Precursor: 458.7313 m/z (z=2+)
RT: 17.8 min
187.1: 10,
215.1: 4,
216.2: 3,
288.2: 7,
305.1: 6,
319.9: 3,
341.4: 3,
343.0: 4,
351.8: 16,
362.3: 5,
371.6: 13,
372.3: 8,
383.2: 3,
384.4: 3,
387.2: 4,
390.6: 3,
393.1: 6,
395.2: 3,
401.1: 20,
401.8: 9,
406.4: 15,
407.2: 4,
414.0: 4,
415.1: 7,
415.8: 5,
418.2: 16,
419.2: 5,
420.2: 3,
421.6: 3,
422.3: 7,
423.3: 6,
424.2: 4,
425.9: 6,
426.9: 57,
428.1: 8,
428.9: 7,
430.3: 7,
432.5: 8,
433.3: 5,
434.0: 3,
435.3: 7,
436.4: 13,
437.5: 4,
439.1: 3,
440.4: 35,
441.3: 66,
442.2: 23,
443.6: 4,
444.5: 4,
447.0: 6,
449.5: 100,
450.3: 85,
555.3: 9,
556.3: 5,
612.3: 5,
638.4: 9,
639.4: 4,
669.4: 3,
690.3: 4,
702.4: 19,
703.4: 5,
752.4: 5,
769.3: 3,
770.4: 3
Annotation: 449.5: parent-H2O++ | 702.4: y6 | 351.8: y6++ | 418.2: y4 | 187.1: a2 | 555.3: y5 | 288.2: y3-NH3 | 305.1: y3 | 703.4: y6 iso1 | 612.3: b5 | 419.2: y4 iso1 | 752.4: b7-H2O | 556.3: y5 iso1 | 215.1: b2 | 669.4: b6 | 770.4: b7
Match: DVM[+15.9949]HLGTK
Assignment confidence: almost certain, 99%
Could also be: none found
Calculated mass: 915.4484 Da | Explained intensity: 30% | Backbone bonds with an ion: 6 of 7 | Protein: Protein DltD (dltD, A0A9P3YS50) | Residues: 373-380 | Taxon: Clostridioides difficile | Precursor neutral mass: 915.448 Da | Order not shown by the fragments: D1-V2

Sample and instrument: The sample under study is from Clostridioides difficile 050-P50-2011. Sample conditions: material: cells (cytoplasmic proteome); genotype: wild type; treatment: low iron; dose: 0.2 µM iron; time: exponential growth phase; medium: Clostridium difficile minimal medium (CDMM). The enzyme used for digestion was trypsin. Fragmentation by CID; spectra measured on LTQ Orbitrap Elite. Expect fragment mass errors of up to 0.5 m/z.